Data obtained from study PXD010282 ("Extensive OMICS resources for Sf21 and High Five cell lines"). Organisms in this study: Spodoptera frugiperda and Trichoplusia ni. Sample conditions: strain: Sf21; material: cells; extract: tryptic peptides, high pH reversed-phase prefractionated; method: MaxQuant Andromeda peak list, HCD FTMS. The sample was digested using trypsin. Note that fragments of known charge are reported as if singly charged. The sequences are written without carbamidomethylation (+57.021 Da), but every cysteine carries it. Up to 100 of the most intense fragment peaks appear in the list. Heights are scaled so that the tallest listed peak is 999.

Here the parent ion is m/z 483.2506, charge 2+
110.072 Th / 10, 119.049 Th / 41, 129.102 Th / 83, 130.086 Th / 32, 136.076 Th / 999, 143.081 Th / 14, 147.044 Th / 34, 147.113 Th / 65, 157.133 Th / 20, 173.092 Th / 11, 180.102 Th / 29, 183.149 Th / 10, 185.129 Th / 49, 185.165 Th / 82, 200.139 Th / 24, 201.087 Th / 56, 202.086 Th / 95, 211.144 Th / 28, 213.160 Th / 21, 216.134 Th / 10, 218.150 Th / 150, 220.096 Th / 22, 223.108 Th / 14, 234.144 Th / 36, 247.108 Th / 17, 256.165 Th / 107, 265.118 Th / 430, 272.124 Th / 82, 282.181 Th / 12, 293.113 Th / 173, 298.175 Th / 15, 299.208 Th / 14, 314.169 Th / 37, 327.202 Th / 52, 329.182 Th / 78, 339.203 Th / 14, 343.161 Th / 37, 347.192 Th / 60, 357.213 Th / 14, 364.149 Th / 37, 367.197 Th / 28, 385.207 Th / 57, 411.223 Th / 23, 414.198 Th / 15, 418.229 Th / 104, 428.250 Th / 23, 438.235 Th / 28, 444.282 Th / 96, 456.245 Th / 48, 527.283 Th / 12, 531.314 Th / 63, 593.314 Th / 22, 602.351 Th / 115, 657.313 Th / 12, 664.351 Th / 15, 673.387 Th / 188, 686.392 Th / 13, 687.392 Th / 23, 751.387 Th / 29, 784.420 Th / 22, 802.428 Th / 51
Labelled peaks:
y1 +K: 147.11
y2 +A: 218.15
y3 +E: 347.19
y4 +A: 418.23
y5 +L: 531.31
y6 +A: 602.35
y7 +A: 673.39
y8 +E: 802.43
b2 +YE: 293.11
b3 +A: 364.15
y1-H2O: 129.10
y1-NH3: 130.09
y2-H2O: 200.14
y3-H2O: 329.18
y8-H2O: 784.42
a2: 265.12
internal-AA: 143.08
internal-AL-CO: 157.13
internal-EA-CO: 173.09
internal-AL: 185.13
internal-EA: 201.09
internal-AAL: 256.17
internal-EAA: 272.12
internal-LAE: 314.17
internal-AALA: 327.20
internal-EAAL: 385.21
imm Y: 136.08
Possible sequences: {"YEAALAEAK": "high"}
Elemental formula: C43H68N10O15; Monoisotopic mass: 964.4866 Da; Precursor error: +0.1 ppm; Bond coverage: 8 of 8; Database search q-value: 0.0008